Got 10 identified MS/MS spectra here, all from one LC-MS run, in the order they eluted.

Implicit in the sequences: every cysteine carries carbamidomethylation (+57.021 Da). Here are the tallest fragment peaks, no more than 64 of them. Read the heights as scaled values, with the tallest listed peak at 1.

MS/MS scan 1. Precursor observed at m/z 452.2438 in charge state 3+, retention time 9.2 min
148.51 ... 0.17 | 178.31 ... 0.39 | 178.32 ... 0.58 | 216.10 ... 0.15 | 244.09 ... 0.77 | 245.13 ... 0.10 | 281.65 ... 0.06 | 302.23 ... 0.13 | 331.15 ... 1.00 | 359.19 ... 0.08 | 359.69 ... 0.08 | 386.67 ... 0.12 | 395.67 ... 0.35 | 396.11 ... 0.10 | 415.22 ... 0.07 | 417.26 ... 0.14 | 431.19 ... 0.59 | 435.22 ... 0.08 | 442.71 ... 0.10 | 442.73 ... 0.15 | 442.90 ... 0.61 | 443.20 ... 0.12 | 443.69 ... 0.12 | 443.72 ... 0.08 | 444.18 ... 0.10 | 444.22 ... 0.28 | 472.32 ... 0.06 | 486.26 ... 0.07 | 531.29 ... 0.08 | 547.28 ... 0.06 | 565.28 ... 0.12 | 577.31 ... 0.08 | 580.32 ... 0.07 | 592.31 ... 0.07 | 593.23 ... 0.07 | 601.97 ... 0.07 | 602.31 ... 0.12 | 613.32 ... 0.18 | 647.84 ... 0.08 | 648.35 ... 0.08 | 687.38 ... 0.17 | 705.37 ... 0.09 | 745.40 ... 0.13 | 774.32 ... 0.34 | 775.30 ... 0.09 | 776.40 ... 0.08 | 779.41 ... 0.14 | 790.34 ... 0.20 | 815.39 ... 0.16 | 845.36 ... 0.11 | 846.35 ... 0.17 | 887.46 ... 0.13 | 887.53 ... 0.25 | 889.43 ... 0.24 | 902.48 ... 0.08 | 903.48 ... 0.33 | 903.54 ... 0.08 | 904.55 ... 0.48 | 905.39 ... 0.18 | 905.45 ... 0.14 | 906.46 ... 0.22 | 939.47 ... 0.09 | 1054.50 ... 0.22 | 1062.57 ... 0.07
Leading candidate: RKDYAQSPVYK [90%]
Calculated mass: 1353.7041 Da
Matched intensity: 11%
Precursor neutral mass: 1353.710 Da
Peak identities:
302.23  c2
417.26  c3
577.31  z5
580.32  c4
613.32  c10++
705.37  z6
776.40  z7
779.41  c6
939.47  z8
1054.50  z9
1062.57  c9

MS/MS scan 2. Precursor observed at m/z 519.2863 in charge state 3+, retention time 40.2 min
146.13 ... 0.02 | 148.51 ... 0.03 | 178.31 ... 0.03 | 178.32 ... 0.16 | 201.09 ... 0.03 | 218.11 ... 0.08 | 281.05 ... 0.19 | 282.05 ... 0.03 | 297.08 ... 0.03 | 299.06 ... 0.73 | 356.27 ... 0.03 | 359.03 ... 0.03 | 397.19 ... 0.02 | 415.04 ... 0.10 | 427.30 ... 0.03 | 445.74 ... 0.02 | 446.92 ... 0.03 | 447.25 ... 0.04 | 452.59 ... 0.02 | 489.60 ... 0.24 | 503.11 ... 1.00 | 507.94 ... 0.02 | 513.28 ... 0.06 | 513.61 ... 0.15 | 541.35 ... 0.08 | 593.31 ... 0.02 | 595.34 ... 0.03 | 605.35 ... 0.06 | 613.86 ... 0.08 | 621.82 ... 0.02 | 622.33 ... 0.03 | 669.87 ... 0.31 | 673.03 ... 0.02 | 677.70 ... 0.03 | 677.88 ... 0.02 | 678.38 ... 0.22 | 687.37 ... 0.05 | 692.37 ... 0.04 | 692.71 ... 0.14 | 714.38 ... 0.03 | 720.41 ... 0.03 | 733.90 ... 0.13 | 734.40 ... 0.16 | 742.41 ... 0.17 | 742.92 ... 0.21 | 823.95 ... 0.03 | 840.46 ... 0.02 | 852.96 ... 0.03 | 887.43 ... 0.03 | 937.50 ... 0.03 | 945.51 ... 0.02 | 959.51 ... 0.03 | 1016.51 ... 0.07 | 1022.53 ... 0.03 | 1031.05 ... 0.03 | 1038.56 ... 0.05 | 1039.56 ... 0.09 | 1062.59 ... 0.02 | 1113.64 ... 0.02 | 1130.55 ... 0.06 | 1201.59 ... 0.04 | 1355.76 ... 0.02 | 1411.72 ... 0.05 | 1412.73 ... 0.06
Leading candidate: KIPANRVETSLEQA [99%]
Calculated mass: 1554.8366 Da
Matched intensity: 38%
Precursor neutral mass: 1554.837 Da
Peak identities:
146.13  c1
201.09  y2-NH3
218.11  y2
356.27  c3
427.30  c4
513.28  prec-H2O+++
513.61  prec-NH3+++
541.35  c5
605.35  b11++
613.86  c11++
669.87  b12++
678.38  c12++
714.38  y13++
733.90  b13++
734.40  b13++ isotope
742.41  c13++
742.92  c13++ isotope
1016.51  z9
1113.64  c10
1130.55  z10
1201.59  z11
1355.76  c12
1411.72  z13
1412.73  z13+H

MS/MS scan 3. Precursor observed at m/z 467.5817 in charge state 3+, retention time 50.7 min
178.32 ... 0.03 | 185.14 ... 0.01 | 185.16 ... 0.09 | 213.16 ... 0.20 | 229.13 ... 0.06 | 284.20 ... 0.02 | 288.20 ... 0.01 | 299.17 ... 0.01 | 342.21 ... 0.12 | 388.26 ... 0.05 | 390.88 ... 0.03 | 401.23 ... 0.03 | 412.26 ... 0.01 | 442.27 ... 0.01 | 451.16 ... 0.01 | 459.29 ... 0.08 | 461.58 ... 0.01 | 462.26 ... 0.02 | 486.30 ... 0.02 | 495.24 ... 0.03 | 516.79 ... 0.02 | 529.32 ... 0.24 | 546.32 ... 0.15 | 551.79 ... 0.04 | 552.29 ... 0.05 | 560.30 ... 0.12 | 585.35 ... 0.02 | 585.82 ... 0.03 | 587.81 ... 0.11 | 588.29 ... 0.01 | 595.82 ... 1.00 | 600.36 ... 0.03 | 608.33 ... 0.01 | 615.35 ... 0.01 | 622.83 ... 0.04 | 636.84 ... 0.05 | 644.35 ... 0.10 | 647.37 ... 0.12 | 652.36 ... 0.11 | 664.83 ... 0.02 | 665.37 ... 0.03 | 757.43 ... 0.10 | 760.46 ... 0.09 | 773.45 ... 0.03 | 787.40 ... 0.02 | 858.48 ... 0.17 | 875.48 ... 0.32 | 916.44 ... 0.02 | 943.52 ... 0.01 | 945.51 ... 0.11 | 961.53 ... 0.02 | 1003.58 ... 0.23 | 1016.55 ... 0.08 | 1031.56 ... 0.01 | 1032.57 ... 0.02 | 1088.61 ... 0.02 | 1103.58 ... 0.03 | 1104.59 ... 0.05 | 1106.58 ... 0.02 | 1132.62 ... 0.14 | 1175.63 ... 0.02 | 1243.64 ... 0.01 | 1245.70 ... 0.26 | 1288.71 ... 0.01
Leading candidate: GAGLLGETVQYHR [90%]
Calculated mass: 1399.7208 Da
Matched intensity: 7%
Precursor neutral mass: 1399.723 Da
Peak identities:
299.17  b4
412.26  b5
461.58  prec-H2O+++
486.30  c6
495.24  y8++
551.79  y9++
552.29  y9++ isotope
588.29  z4+H
608.33  y10++
615.35  c7
636.84  y11++
787.40  z6
916.44  z7
943.52  c10
1106.58  c11
1243.64  c12
Looks chimeric with: VLASASTLDKELR (3+), giving b2 213.16, b3 284.20, y2 288.20, b5 442.27, y6 773.45, y8 961.53, y9 1032.57

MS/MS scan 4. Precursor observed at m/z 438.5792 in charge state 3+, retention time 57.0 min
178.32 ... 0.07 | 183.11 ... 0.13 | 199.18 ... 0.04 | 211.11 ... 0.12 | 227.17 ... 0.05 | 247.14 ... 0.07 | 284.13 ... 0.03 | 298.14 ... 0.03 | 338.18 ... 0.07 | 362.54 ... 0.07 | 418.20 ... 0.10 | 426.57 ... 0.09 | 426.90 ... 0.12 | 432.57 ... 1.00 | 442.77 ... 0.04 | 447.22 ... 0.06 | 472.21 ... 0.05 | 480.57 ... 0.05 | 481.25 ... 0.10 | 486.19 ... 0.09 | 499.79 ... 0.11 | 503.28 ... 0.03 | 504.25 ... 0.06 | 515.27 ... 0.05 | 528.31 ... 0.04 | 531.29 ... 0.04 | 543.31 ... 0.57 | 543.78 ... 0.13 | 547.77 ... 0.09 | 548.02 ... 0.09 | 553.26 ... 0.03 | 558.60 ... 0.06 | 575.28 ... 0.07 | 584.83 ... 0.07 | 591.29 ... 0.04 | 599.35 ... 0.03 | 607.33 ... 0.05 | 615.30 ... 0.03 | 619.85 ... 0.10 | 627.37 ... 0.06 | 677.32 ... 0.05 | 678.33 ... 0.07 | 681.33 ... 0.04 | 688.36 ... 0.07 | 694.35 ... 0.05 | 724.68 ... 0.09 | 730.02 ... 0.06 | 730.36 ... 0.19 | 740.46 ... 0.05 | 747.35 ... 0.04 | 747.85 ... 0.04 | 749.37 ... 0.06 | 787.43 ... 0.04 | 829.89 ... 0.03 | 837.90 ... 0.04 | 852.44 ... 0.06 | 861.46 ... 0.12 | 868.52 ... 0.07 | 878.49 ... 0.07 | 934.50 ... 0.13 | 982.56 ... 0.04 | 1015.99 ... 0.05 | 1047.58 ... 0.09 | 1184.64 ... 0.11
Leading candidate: EVSNQLVFLHK [99%]
Calculated mass: 1312.7139 Da
Matched intensity: 50%
Precursor neutral mass: 1312.716 Da
Peak identities:
211.11  b2-H2O
247.14  internal-VF
298.14  b3-H2O
362.54  y9+++
432.57  prec-H2O+++
442.77  y7++
447.22  c4
499.79  y8++
528.31  z4
543.31  y9++
575.28  c5
584.83  z10++
627.37  z5
688.36  c6
740.46  z6
787.43  c7
868.52  z7
934.50  c8
982.56  z8
1047.58  c9
1184.64  c10

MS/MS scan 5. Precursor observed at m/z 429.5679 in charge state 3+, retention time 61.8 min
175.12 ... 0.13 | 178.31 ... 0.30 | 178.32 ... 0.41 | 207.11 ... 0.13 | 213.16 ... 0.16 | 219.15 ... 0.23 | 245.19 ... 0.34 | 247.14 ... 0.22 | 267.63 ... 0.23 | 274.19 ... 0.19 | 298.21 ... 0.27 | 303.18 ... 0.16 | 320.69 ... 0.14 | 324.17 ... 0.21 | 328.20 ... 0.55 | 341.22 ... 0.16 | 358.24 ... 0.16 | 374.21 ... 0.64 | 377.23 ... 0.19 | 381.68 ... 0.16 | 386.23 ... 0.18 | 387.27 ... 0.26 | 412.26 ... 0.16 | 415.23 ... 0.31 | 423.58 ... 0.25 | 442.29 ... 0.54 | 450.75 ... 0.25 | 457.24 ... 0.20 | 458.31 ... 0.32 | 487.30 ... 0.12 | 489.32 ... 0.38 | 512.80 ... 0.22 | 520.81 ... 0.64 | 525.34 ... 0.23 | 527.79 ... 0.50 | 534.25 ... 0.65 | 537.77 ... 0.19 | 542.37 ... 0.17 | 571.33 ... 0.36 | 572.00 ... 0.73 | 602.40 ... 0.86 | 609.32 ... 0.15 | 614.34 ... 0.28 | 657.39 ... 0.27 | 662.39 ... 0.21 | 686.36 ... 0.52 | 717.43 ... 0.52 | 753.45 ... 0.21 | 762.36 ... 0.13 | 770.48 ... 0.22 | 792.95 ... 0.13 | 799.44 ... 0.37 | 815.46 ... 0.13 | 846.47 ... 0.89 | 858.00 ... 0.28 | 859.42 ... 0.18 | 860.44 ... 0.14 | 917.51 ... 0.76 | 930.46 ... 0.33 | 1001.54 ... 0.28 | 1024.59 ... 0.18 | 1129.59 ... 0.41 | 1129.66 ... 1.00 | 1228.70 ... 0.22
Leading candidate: IVQALDLCAQR [99%]
Calculated mass: 1285.6813 Da
Matched intensity: 25%
Precursor neutral mass: 1285.682 Da
Peak identities:
175.12  y1
213.16  b2
267.63  y4++
303.18  y2
324.17  y5++
341.22  b3
358.24  c3
374.21  y3
381.68  y6++
412.26  b4
525.34  b5
534.25  y4
537.77  y9++
542.37  c5
657.39  c6
753.45  b7
762.36  y6
770.48  c7
859.42  z7
930.46  z8
1001.54  c9

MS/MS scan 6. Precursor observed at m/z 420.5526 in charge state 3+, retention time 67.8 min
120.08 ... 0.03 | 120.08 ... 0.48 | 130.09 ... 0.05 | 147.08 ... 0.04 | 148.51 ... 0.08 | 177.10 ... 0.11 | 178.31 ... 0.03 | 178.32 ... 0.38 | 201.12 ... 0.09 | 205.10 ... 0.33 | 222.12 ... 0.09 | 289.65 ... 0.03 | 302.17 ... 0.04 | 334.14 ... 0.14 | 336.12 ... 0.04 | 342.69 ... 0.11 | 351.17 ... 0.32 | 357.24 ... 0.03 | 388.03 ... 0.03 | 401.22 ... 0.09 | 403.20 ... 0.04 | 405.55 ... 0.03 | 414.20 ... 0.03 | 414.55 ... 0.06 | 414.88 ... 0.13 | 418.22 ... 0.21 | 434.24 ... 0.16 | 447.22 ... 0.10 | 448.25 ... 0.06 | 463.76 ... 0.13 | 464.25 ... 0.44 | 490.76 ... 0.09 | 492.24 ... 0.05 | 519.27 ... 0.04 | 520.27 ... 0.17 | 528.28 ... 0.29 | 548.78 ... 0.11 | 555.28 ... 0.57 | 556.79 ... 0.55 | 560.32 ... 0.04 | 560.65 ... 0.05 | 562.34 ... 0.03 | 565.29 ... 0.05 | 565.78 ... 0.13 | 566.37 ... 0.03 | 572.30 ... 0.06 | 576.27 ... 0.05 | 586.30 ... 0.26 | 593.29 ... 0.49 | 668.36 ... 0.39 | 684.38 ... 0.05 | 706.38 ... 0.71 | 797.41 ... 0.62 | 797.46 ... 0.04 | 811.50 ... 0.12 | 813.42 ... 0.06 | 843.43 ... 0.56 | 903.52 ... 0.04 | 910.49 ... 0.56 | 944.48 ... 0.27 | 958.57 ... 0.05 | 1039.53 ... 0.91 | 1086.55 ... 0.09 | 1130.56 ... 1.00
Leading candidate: FGELEIHTWK [99%]
Calculated mass: 1258.6346 Da
Matched intensity: 83%
Precursor neutral mass: 1258.636 Da
Peak identities:
120.08  immonium F
130.09  y1-NH3
177.10  a2
205.10  b2
222.12  c2
334.14  b3
342.69  y5++
351.17  c3
414.55  prec-H2O+++
418.22  z3
434.24  y3
447.22  b4
463.76  y7++
464.25  c4
519.27  y8-H2O++
520.27  z8++
528.28  y8++
548.78  z9++
555.28  z4
556.79  y9++
565.78  c9++
576.27  b5
593.29  c5
668.36  z5
684.38  y5
706.38  c6
797.41  z6
813.42  y6
843.43  c7
910.49  z7
944.48  c8
1039.53  z8
1130.56  c9

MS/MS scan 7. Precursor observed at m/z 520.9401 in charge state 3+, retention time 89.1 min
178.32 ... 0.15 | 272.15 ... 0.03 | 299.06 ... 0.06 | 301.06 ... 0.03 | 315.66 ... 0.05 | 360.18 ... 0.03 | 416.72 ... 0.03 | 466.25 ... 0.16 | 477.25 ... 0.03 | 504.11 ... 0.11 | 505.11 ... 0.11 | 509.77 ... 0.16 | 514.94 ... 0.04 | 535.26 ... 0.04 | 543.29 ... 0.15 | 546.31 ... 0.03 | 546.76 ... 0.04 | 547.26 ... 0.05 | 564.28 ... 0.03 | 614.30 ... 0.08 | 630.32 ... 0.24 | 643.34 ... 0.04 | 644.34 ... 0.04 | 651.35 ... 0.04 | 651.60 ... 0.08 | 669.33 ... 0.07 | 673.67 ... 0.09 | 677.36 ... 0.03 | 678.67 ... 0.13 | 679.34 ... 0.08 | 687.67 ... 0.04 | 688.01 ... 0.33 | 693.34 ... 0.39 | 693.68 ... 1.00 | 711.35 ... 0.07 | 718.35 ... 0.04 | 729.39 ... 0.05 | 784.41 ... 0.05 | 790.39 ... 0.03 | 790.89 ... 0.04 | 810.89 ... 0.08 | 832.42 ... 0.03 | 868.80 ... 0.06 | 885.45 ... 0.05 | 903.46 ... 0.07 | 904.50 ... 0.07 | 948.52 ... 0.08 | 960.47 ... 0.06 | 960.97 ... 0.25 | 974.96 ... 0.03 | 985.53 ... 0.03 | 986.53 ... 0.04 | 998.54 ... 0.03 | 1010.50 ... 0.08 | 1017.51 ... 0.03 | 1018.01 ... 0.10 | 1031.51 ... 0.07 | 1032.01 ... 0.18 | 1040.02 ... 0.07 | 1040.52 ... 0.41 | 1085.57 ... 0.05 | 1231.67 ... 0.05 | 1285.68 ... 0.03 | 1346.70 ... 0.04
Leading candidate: MQLSSLTAVSPVDGR [99%]
Calculated mass: 1559.7977 Da
Matched intensity: 20%
Precursor neutral mass: 1559.798 Da
Peak identities:
272.15  y5++
315.66  y6++
477.25  c4
514.94  prec-H2O+++
543.29  y5
547.26  b5
564.28  c5
614.30  z6
630.32  y6
643.34  z13++
651.35  y13++
677.36  c6
729.39  y7
784.41  z8
832.42  b8
885.45  z9
948.52  c9
998.54  z10
1085.57  z11
1231.67  c12
1285.68  z13
1346.70  c13

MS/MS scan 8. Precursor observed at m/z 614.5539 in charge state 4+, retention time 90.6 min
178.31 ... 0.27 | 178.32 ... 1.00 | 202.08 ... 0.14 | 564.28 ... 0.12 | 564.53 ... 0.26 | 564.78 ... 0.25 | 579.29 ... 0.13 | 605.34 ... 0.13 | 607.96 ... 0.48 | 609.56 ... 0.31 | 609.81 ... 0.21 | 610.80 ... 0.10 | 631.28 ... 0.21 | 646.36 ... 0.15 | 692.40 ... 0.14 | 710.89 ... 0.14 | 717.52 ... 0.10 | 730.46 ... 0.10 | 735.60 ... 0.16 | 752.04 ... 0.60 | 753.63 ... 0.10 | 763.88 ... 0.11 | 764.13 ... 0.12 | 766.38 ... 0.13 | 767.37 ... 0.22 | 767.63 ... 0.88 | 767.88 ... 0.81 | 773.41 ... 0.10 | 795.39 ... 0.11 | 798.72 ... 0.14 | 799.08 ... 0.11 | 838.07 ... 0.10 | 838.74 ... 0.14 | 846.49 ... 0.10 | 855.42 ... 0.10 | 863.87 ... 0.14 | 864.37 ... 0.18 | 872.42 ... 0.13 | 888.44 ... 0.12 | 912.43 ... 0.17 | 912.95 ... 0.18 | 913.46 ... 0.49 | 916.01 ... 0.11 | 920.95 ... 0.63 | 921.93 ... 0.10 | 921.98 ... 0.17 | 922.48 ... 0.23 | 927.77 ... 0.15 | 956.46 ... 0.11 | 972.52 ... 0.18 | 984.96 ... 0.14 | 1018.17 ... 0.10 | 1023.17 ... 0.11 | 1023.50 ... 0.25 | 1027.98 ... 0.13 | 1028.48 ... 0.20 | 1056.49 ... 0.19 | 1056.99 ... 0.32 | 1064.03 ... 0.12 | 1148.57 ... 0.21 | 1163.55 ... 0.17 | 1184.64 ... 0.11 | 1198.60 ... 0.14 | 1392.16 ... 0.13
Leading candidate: SNPWEDFSGQFNKGDKISGTIK [90%]
Calculated mass: 2454.1816 Da
Matched intensity: 29%
Precursor neutral mass: 2454.186 Da
Peak identities:
202.08  b2
564.28  y20++++
564.53  y20++++ isotope
564.78  y20++++ 2nd isotope
631.28  c5
646.36  z12++
730.46  z7
752.04  y20+++
846.49  z8+H
863.87  c15++
864.37  c15++ isotope
912.95  y17-NH3++
913.46  z17++
1027.98  c18++
1028.48  c18++ isotope
1056.49  c19++
1056.99  c19++ isotope
1163.55  c21++

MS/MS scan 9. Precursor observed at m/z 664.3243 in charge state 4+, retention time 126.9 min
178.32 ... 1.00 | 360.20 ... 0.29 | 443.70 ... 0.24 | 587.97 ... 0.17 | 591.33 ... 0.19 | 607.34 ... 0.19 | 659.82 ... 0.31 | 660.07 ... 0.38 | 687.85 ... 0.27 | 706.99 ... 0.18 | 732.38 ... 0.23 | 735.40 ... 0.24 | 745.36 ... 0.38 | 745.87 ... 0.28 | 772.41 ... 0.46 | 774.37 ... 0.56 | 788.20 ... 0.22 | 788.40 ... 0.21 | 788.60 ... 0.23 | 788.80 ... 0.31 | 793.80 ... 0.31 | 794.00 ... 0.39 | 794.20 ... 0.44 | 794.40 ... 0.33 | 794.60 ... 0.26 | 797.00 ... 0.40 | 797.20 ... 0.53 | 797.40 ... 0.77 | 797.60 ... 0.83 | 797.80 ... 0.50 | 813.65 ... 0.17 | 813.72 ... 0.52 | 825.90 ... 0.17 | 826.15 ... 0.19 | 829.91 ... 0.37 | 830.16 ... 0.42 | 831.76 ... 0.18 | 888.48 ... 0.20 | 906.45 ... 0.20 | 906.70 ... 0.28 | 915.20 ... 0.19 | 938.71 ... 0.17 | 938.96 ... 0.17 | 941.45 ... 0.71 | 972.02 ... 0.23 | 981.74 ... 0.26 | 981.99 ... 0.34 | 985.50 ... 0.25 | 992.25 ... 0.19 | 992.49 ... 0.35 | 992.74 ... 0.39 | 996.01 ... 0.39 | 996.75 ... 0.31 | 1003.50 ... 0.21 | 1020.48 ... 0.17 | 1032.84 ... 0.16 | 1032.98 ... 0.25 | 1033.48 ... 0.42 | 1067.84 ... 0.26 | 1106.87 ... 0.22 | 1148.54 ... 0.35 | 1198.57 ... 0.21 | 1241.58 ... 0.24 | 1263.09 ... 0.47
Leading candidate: REGDIADEPYIHYAASMQALFEK [90%]
Calculated mass: 2653.2483 Da
Matched intensity: 27%
Precursor neutral mass: 2653.268 Da
Peak identities:
360.20  c3
443.70  b8++
591.33  z5
607.34  y5
659.82  prec-H2O++++
660.07  prec-NH3++++
706.99  b19+++
735.40  y6
745.87  y13-H2O++
774.37  c7
941.45  z16++
1032.98  c18++
1033.48  y18-H2O++
1148.54  z20++
1198.57  c21++
1241.58  z22++
1263.09  c22++

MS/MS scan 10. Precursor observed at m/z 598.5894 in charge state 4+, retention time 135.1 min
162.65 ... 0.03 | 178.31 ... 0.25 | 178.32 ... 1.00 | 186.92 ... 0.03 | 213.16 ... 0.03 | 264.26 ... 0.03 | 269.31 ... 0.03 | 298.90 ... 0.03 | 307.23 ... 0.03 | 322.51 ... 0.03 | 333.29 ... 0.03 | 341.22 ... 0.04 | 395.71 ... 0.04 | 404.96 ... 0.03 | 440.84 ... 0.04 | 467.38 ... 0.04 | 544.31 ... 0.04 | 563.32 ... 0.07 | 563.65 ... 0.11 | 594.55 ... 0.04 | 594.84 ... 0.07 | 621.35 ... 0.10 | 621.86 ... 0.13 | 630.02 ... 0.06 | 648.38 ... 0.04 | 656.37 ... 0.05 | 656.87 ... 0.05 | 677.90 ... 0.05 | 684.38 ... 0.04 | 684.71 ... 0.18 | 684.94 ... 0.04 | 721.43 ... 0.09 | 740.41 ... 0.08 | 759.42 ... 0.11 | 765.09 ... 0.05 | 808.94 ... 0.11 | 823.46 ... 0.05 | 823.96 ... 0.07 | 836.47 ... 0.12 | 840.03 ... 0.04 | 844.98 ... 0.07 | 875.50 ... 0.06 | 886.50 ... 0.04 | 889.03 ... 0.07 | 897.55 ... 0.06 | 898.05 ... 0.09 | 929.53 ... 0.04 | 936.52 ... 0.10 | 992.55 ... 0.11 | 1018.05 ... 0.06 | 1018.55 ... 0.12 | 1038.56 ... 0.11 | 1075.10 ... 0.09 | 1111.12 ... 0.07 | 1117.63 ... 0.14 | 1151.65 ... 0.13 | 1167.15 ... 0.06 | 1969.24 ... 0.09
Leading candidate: VGAIYTVGPYLFPHLIPQLHR [99%]
Calculated mass: 2390.3263 Da
Matched intensity: 40%
Precursor neutral mass: 2390.328 Da
Peak identities:
341.22  b4
544.31  y13+++
563.32  y14+++
563.65  y14+++ isotope
621.35  z10++
621.86  z10++ isotope
630.02  y16+++
677.90  z11++
684.38  y17+++
721.43  c7
740.41  z19+++
759.42  z12++
823.46  c15++
823.96  c15++ isotope
836.47  z14++
875.50  c9
936.52  z16++
992.55  c18++
1018.05  z17++
1018.55  z17++ isotope
1038.56  c10
1117.63  c20++
1151.65  c11

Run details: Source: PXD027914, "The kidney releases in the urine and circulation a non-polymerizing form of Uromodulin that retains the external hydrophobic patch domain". Protease used: trypsin. Fragmentation = EThcD.